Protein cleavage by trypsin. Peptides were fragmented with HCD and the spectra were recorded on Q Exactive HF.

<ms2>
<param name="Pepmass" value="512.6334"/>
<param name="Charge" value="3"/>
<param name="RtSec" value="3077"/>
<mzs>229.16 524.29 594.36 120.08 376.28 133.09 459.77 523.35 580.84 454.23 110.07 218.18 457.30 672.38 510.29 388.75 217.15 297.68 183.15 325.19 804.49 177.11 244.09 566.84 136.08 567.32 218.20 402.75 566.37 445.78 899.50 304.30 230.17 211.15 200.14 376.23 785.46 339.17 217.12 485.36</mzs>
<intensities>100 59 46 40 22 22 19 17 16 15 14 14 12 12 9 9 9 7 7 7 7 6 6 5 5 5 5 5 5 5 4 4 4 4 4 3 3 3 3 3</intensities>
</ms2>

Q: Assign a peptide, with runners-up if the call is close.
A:
  [TMT6plex]-NLHPLNELFPL 99%

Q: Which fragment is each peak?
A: 229.16: y2, 376.23: y3, 457.30: b2, 594.36: b3, 297.68: b3^2+, 804.49: b5, 402.75: b5^2+, 459.77: b6^2+, 524.29: b7^2+, 580.84: b8^2+, 211.15: y2-18, 244.09: internal NE, 325.19: internal PLN, 454.23: internal PLNE, 110.07: imm(H), 120.08: imm(F), 230.17: cleaved tag